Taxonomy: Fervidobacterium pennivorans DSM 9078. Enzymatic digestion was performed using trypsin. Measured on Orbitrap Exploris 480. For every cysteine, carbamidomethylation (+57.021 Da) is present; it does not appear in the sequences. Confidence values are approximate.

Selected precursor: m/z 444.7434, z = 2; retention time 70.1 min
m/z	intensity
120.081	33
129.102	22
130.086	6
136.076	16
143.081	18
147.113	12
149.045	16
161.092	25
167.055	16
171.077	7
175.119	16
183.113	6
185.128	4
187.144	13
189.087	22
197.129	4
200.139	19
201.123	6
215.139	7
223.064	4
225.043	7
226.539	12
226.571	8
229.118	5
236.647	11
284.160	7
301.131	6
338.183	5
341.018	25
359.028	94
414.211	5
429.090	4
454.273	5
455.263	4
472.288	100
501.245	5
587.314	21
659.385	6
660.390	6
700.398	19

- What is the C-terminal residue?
  R, arginine.

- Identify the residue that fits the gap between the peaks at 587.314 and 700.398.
  Between the peaks lies a gap of 113.084, matching leucine or isoleucine (L/I), for which the residue mass is 113.084.

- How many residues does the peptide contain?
  A total of 8 residues.

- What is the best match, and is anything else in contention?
  STLDPTVR
Estimated confidence: very high
Next best: n/a

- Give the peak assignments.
  161.09 = a2+, 171.08 = b2-H2O+, 175.12 = y1+, 189.09 = b2+, 236.65 = y4++, 284.16 = b3-H2O+, 454.27 = y4-H2O+, 455.26 = y4-NH3+, 472.29 = y4+, 587.31 = y5+, 700.40 = y6+